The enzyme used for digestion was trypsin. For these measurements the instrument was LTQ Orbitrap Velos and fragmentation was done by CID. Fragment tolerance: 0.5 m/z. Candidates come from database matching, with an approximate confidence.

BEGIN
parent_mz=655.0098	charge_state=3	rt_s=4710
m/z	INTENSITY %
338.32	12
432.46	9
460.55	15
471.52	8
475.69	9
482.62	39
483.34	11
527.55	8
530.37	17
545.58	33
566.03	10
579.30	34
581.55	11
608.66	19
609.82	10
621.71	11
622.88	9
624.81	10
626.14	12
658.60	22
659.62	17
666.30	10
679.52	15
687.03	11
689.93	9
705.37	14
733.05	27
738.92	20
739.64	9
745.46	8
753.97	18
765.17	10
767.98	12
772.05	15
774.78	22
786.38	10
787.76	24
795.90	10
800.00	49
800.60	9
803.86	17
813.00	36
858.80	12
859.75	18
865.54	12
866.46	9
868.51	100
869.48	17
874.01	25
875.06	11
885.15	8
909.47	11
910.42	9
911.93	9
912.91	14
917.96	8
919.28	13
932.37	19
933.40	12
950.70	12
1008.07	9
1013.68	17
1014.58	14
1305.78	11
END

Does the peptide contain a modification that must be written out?
No reportable modification.

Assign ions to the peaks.
y14+++ 579.30, y4 545.58, y6 787.76, y5 658.60, b9 1013.68, y13++ 803.86, y7 950.70, b11 1305.78, y3 432.46, y4-H2O 527.55

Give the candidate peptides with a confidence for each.
VEEEVREAAYEIIERK (99%)

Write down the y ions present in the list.
y3, y4, y5, y6, y7, y13 and y14.

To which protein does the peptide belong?
L-lactate dehydrogenase (JK351_05490, A0A8T5CVU0), residues 218 to 233 (other genes whose proteins hold it: 1).